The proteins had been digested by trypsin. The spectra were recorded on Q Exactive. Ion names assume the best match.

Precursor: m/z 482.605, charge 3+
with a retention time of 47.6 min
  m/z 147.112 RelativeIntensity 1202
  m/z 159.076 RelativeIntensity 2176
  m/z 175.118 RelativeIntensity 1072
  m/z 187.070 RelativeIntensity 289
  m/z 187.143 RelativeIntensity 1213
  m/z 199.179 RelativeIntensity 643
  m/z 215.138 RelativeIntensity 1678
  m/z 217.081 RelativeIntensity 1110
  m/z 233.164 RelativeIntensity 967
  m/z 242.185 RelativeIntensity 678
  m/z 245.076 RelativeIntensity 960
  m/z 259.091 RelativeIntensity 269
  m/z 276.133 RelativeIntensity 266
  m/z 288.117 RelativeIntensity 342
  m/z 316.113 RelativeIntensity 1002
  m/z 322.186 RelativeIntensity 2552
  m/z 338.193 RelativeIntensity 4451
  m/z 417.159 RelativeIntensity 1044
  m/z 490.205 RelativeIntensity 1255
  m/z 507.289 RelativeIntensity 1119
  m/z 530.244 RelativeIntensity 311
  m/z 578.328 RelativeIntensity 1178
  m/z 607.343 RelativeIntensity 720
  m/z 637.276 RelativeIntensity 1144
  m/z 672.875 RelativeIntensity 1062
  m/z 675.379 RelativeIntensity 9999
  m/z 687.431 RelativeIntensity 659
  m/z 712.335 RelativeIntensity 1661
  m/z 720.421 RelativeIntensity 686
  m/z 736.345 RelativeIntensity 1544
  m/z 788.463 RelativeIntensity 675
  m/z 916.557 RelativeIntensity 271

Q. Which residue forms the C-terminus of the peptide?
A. Lysine, K.

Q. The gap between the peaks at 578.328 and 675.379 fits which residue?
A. For a gap of 97.051, the match is proline (P), with residue mass 97.053.

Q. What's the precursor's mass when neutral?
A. Neutral mass: 1444.793 Da; formula: (m/z − 1.00728) × 3.

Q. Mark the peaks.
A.
147.11: y1
507.29: y5
578.33: y6
675.38: y7
338.19: y7++
788.46: y8
916.56: y9
672.88: y13++
159.08: b2
288.12: b3
417.16: b4
530.24: b5
187.07: internal-GE
242.19: internal-IK
259.09: internal-EE
276.13: internal-AGF
316.11: internal-GEE

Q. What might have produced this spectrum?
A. TGEEIKIPAGFGVK 0.99

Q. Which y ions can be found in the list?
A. y1, y5, y6, y7, y8, y9 and y13.

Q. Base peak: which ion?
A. m/z 675.379 is identified as y7, representing the last 7 residues (PAGFGVK), charge 1+.